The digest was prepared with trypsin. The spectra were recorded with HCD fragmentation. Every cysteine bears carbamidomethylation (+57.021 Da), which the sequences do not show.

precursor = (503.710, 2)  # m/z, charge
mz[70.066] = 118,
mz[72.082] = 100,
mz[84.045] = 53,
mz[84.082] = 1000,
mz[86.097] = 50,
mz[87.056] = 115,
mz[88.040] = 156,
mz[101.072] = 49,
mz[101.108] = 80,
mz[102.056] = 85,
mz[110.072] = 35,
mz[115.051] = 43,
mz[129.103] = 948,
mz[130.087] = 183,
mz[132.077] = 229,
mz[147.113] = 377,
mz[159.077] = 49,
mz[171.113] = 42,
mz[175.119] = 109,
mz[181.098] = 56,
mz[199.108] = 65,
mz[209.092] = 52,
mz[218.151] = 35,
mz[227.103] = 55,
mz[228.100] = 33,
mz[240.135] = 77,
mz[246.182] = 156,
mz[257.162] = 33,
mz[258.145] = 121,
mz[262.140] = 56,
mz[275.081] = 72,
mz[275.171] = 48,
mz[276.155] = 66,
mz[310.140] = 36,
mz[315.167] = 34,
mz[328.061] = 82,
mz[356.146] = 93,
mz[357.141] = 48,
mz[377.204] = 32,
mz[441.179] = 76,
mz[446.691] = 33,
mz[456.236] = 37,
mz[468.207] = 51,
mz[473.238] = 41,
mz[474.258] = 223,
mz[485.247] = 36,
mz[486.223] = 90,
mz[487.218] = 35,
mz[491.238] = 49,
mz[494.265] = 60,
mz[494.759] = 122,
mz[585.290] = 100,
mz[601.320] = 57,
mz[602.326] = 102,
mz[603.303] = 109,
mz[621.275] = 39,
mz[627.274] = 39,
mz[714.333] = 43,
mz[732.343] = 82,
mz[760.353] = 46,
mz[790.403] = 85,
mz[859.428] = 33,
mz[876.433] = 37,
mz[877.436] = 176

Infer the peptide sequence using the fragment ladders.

From precursor m/z 503.710 and charge 2+, the neutral mass comes to 1005.405 Da.

y ions: C-terminus first, starting mass water plus a proton (19.018):
y1 147.113: +128.095 = K
y2 276.155: +129.042 = E
y3 377.204: +101.049 = T
y4 474.258: +97.054 = P
y5 603.303: +129.045 = E
y6 732.343: +129.040 = E
Taking the last y ion from MH+ leaves 274.07 = a mass that would fit C(+57.02) + N

From these steps alone: <gap 274.07>EEPTEK.

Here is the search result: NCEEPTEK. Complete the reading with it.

NC(cam) weighs 274.074, for the gap of 274.07.
The whole peptide comes to 1005.407 Da, against 1005.405 measured.

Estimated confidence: 99%
Fragment assignments: 70.066 imm. P, 84.045 imm. E-H2O, 84.082 imm. K-NH3, 87.056 a(1), 101.108 imm. K, 102.056 imm. E, 129.103 y(1)-H2O, 130.087 y(1)-NH3, 147.113 y(1), 258.145 y(2)-H2O, 275.081 b(2), 276.155 y(2), 356.146 internal-EEP, 377.204 y(3), 446.691 y(7)++, 474.258 y(4), 585.290 y(5)-H2O, 603.303 y(5), 714.333 y(6)-H2O, 732.343 y(6)